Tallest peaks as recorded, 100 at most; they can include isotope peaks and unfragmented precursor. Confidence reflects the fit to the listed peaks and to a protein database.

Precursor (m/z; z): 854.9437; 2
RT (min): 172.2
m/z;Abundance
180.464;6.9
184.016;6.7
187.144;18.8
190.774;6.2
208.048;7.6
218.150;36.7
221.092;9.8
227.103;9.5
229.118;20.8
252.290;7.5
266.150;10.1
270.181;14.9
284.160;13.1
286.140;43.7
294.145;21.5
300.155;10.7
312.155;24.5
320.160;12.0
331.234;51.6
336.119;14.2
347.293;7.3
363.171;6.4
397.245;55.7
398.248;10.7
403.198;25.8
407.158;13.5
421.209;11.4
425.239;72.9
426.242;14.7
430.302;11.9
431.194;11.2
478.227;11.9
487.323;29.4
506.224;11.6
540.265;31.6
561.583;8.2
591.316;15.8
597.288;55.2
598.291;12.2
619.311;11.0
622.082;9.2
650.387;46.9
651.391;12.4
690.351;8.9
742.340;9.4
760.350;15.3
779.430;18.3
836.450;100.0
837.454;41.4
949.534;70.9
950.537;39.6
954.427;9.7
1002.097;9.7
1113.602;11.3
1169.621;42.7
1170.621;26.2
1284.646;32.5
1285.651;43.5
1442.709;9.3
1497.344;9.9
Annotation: y2 at 218.150, y3 at 331.234, y4 at 430.302, y5 at 487.323, y6 at 650.387, y7 at 779.430, y8 at 836.450, y9 at 949.534, y11 at 1169.621, y12 at 1284.646, b3 at 312.155, b4 at 425.239, b5 at 540.265, b6 at 597.288, b7 at 760.350, b3-18 at 294.145, b7-18 at 742.340, a3 at 284.160, a4 at 397.245, int. GY at 221.092, int. ID at 229.118, int. GVL at 270.181, int. IDG at 286.140, int. LGE at 300.155, int. YGV at 320.160, int. DGY at 336.119, int. GEYG at 407.158, a4 13C at 398.248, b4 13C at 426.242, b6 13C at 598.291, y6 13C at 651.391, y8 13C at 837.454, y9 13C at 950.537, y11 13C at 1170.621, y12 13C at 1285.651
Best match: (-17.03)-QSIIDGYLGEYGVLAK
Confidence: 99%
Modified residues: cyclisation to pyroglutamate on the N-terminus
Error: +0.5 ppm
Explained intensity: 80%
Bond coverage: 12 of 15
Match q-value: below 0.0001
Protein's organism: Chlorobaculum tepidum
Observed mass: 1707.873 Da

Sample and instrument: The sample was taken from Chlorobaculum tepidum TLS. The sample: material: whole cell lysate; time: 40 hours post incubation. Proteolysis: trypsin. The technique used to fragment the peptides was HCD.